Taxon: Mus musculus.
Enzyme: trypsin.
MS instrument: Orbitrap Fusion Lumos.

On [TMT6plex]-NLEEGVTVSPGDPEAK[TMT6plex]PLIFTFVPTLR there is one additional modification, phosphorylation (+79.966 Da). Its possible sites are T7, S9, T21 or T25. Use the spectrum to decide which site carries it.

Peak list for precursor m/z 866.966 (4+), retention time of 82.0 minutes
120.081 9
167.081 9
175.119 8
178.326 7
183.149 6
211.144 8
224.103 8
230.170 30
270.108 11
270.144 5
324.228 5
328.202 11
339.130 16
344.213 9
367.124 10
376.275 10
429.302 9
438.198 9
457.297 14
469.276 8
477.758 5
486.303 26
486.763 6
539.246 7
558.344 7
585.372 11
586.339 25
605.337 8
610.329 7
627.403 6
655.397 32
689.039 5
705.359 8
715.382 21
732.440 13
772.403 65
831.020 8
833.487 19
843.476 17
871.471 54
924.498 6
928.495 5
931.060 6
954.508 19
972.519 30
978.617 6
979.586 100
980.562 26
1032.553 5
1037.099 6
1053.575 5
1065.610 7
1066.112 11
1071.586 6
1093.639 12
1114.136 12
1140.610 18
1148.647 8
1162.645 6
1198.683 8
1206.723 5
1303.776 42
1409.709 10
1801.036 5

The modification is on S9: [TMT6plex]-NLEEGVTVS[Phospho]PGDPEAK[TMT6plex]PLIFTFVPTLR. The signal assigned to b7 at 972.519 and b8 at 1071.586 is compatible with S9 and not with T7. Putting the modification on S9 matches y15 2+ at 979.586, y8 at 980.562 and y11 at 1303.776; putting it on T21 does not. Compatible with y4 at 486.303, y15 2+ at 979.586 and y11 at 1303.776: S9. Not compatible: T25.

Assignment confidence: very strong
Matched peaks: 120.081 imm F, 175.119 y1, 183.149 PL-CO internal, 211.144 PL internal, 230.170 tag ion, 270.108 PGD internal, 324.228 PLI internal, 344.213 b1, 429.302 a2, 457.297 b2, 469.276 y4-NH3, 486.303 y4, 558.344 a3, 585.372 y5, 586.339 b3, 655.397 PEAK[TMT6plex] internal, 715.382 b4, 732.440 y6, 772.403 b5, 831.020 y12 2+, 833.487 y7, 843.476 a6, 871.471 b6, 931.060 y14 2+, 954.508 b7-H2O, 972.519 b7, 979.586 y15 2+, 980.562 y8, 1032.553 b16-H3PO4 2+, 1037.099 y16 2+, 1053.575 b8-H2O, 1065.610 y17 2+, 1066.112 y17 2+ iso1, 1071.586 b8, 1093.639 y9, 1114.136 y18 2+, 1140.610 b9-H3PO4, 1148.647 y19-H3PO4 2+, 1206.723 y10, 1303.776 y11, 1409.709 b12-H3PO4